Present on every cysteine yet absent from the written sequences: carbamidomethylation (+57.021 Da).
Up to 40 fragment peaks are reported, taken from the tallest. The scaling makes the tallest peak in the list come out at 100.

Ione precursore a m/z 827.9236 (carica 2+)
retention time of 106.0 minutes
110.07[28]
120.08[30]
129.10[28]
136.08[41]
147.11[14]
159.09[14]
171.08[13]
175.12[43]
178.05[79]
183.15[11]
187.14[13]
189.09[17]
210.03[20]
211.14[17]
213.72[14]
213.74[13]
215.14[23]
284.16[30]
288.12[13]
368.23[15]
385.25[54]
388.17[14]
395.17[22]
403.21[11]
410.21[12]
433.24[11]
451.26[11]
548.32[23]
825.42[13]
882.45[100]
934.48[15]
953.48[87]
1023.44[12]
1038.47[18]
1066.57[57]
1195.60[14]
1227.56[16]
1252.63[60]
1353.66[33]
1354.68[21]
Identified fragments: 175.12 y1, 385.25 y3, 548.32 y4, 825.42 y6, 882.45 y7, 953.48 y8, 1066.57 y9, 1195.60 y10, 1252.63 y11, 1353.66 y12, 189.09 b2, 403.21 b4, 368.23 y3-17, 171.08 b2-18, 284.16 b3-18, 183.15 int PL-28, 187.14 int TL-28, 211.14 int PL, 215.14 int TL, 288.12 int TGE, 136.08 immonium Y
Proposed peptides:
- STLTGELAGNYYPLR, 99%
Modified residues: none
Error: -2.2 ppm
Intensity explained: 64%
Source protein: Arginine kinase (DPMN_045310, A0A9D4I1A3)
Protein positions: 563-577
Peptide ends: one end was not made by the enzyme
Order not shown by the fragments: S1-T2, N10-Y11, P13-L14

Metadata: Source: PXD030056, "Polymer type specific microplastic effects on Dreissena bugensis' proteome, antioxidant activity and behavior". The sample under study is from Dreissena rostriformis bugensis. The sample: material: digestive gland. Digestion protease: trypsin. Run on Q Exactive HF-X.